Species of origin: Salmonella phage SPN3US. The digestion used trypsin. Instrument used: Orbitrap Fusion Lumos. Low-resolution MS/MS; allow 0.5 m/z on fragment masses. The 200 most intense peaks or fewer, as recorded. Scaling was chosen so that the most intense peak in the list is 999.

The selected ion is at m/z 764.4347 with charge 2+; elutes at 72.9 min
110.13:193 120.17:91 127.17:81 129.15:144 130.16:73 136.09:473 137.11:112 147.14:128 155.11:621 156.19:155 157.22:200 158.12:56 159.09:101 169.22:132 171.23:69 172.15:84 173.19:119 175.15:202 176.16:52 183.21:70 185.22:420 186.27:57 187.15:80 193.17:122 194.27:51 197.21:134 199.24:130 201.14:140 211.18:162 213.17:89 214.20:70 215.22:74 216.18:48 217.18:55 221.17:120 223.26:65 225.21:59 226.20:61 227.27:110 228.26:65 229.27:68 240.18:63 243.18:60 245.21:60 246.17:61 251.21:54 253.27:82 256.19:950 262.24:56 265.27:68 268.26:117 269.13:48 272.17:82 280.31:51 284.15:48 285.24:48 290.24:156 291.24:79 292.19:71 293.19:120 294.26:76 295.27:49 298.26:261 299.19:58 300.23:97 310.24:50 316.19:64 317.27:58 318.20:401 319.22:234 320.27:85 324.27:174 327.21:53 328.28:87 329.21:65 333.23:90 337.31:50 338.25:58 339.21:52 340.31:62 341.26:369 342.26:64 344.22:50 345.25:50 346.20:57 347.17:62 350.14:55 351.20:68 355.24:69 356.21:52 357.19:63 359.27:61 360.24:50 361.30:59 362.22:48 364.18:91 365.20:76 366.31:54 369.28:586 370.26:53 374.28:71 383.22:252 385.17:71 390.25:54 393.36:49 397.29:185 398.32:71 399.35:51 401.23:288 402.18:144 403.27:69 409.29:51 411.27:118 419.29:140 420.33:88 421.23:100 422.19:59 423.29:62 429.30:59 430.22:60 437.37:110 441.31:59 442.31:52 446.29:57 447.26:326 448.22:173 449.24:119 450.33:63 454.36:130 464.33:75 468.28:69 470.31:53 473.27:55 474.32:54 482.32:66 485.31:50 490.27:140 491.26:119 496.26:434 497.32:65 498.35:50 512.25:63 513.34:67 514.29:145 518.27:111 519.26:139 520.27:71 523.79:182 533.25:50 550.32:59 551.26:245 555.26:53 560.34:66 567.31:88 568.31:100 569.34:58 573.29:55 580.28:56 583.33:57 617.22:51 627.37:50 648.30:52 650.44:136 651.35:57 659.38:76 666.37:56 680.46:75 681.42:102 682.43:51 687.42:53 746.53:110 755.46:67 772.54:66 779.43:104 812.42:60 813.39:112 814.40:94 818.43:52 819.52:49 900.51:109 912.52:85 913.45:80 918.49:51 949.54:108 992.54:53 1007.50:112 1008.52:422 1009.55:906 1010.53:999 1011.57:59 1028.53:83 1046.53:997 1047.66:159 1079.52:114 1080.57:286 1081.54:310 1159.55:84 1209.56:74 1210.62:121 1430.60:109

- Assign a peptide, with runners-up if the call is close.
  LAALLPGIEVSTTDK
Certainty: firm, 99%
Also possible: none found

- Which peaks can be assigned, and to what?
  y1 (147.14), y2 (262.24), y5 (551.26), y6 (650.44), y7 (779.43), y9 (949.54), y10 (1046.53), y10²⁺ (523.79), y11 (1159.55), b2 (185.22), b3 (256.19), b4 (369.28), b5 (482.32), y1-H2O (129.15), y3-NH3 (346.20), y4-H2O (446.29), y5-H2O (533.25), y10-H2O (1028.53), b4-H2O (351.20), a2 (157.22), a4 (341.26), a5 (454.36), b4 13C (370.26), y6 13C (651.35), y10 13C (1047.66)

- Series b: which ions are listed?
  b2, b3, b4 and b5.